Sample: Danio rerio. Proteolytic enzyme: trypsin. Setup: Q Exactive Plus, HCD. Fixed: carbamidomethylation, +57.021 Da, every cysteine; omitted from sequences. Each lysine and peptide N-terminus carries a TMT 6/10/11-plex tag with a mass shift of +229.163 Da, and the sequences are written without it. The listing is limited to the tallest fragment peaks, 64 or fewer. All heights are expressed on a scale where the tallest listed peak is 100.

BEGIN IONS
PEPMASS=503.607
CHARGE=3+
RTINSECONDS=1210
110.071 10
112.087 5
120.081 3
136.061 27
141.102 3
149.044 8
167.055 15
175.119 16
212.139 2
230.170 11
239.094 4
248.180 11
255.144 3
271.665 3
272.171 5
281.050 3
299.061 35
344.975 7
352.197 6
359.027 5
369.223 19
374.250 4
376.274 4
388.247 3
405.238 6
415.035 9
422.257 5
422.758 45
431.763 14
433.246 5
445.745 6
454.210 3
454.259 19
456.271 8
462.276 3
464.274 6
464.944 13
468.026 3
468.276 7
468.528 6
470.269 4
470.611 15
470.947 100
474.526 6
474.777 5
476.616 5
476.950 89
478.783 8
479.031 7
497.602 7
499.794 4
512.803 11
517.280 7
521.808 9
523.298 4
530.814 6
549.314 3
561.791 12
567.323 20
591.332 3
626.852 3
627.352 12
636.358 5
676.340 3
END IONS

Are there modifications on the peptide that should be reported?
Yes, the following: phosphorylation on S4.

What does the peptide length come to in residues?
Its length is 9 residues.

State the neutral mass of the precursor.
The expression (m/z − 1.00728) × 3 evaluates to 1507.799 Da.

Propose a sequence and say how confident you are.
GMKS[+79.9663]PTPPR
Est. probability: 99%

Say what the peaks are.
- 470.947: p-H3PO4(3+)
- 422.758: b(4)-H3PO4(2+)
- 567.323: y(5)
- 369.223: y(3)
- 175.119: y(1)
- 561.791: b(6)-H2O(2+)
- 230.170: tag ion
- 521.808: b(6)-H3PO4(2+)
- 497.602: p-H2O(3+)
- 352.197: y(3)-NH3
- 112.087: immonium R-NH3
- 272.171: y(2)
- 470.269: y(4)
- 549.314: y(5)-H2O
- 388.247: b(3)(2+)
- 255.144: y(2)-NH3

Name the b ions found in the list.
b3.

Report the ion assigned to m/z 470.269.
m/z 470.269 is labelled y(4), which refers to the last 4 residues (TPPR), charge 1+.